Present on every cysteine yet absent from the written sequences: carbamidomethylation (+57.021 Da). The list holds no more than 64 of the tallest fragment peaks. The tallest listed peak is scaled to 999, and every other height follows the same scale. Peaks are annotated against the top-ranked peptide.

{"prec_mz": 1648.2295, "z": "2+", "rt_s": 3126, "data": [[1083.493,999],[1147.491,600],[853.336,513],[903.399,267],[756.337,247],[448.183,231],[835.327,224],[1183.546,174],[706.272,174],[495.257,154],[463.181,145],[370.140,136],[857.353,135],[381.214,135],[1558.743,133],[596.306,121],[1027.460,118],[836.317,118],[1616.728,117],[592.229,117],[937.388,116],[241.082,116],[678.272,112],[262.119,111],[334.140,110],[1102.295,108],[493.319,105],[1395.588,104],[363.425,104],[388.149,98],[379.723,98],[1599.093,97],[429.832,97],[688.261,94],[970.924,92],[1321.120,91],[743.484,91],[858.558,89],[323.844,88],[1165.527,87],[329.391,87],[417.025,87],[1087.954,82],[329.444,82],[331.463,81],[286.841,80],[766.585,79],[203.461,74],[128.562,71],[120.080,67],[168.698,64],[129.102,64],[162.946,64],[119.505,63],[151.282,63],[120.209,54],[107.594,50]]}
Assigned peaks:
  381.214 y3 +YAK
  495.257 y4 +N
  596.306 y5 +T
  756.337 y6 +C
  903.399 y7 +F
  1147.491 y9 +PM[+15.9949]
  1165.527 y20^2+
  463.181 b4
  592.229 b5 +E
  706.272 b6 +N
  853.336 b7 +F
  129.102 y1-H2O
  1083.493 y9-CH4SO
  241.082 b2-H2O
  388.149 b3-H2O
  688.261 b6-H2O
  835.327 b7-H2O
  836.317 b7-NH3
  678.272 a6
  262.119 NF internal
  334.140 FGE internal
  448.183 FGEN internal
  120.080 Imm-F
Matches:
1. [+27.9949]-ETFGENFIGVGIHQFNQSDPM[+15.9949]FCTNYAK - 35%
2. another sequence or form - 65%
Neutral mass: 3294.444 Da

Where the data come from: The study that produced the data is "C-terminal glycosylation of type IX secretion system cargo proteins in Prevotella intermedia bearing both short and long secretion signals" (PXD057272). The sample analysed here came from Prevotella intermedia ATCC 25611 = DSM 20706. Experimental condition: strain: ATCC 25611; medium: brain-heart infusion and tryptic soy broth with hemin, vitamin K and cysteine; time: 24 h growth. The enzyme used for digestion was trypsin. The measurements were made on Orbitrap Fusion Lumos.